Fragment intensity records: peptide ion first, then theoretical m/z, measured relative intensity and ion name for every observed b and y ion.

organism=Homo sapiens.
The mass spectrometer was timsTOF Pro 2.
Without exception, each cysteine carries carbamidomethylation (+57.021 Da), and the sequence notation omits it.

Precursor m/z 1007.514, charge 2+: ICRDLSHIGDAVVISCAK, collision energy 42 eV
productMz: 465.213 h: 80 annotation: y4
productMz: 578.297 h: 63 annotation: y5
productMz: 776.433 h: 100 annotation: y7
productMz: 847.471 h: 26 annotation: y8
productMz: 882.425 h: 99 annotation: b7
productMz: 962.498 h: 9 annotation: y9

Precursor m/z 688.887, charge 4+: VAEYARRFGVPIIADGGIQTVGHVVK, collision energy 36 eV
productMz: 345.250 h: 23 annotation: y3
productMz: 482.309 h: 12 annotation: y4
productMz: 490.798 h: 16 annotation: y9++
productMz: 519.309 h: 35 annotation: y10++
productMz: 539.330 h: 40 annotation: y5
productMz: 575.312 h: 31 annotation: b10++
productMz: 605.333 h: 24 annotation: y12++
productMz: 638.398 h: 19 annotation: y6
productMz: 640.852 h: 31 annotation: y13++
productMz: 680.380 h: 55 annotation: b12++
productMz: 690.357 h: 25 annotation: b6
productMz: 697.394 h: 7 annotation: y14++
productMz: 736.922 h: 25 annotation: b13++
productMz: 739.446 h: 58 annotation: y7
productMz: 772.441 h: 20 annotation: b14++
productMz: 829.954 h: 24 annotation: b15++
productMz: 858.465 h: 32 annotation: b16++
productMz: 867.505 h: 56 annotation: y8
productMz: 880.507 h: 21 annotation: y18++
productMz: 886.976 h: 100 annotation: b17++
productMz: 943.518 h: 39 annotation: b18++
productMz: 980.589 h: 29 annotation: y9
productMz: 993.526 h: 3 annotation: b8
productMz: 1007.547 h: 22 annotation: b19++
productMz: 1037.610 h: 21 annotation: y10
productMz: 1058.071 h: 19 annotation: b20++
productMz: 1209.659 h: 10 annotation: y12

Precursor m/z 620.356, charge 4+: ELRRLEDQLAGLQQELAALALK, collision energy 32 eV
productMz: 331.234 h: 52 annotation: y3
productMz: 350.242 h: 96 annotation: y7++
productMz: 520.778 h: 87 annotation: b8++
productMz: 577.320 h: 71 annotation: b9++
productMz: 586.392 h: 59 annotation: y6
productMz: 612.838 h: 67 annotation: b10++
productMz: 641.349 h: 54 annotation: b11++
productMz: 697.891 h: 90 annotation: b12++
productMz: 699.476 h: 30 annotation: y7
productMz: 761.920 h: 66 annotation: b13++
productMz: 825.950 h: 100 annotation: b14++
productMz: 828.519 h: 65 annotation: y8
productMz: 890.471 h: 100 annotation: b15++
productMz: 912.490 h: 73 annotation: b7
productMz: 947.013 h: 96 annotation: b16++
productMz: 956.578 h: 24 annotation: y9

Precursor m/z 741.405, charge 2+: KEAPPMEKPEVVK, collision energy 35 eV
productMz: 329.182 h: 78 annotation: b3
productMz: 426.235 h: 92 annotation: b4
productMz: 571.345 h: 75 annotation: y5
productMz: 654.328 h: 100 annotation: b6
productMz: 783.371 h: 99 annotation: b7
productMz: 959.523 h: 73 annotation: y8
productMz: 1056.576 h: 54 annotation: y9
productMz: 1153.629 h: 56 annotation: y10
productMz: 1224.666 h: 17 annotation: y11
productMz: 1236.629 h: 98 annotation: b11
productMz: 1353.708 h: 27 annotation: y12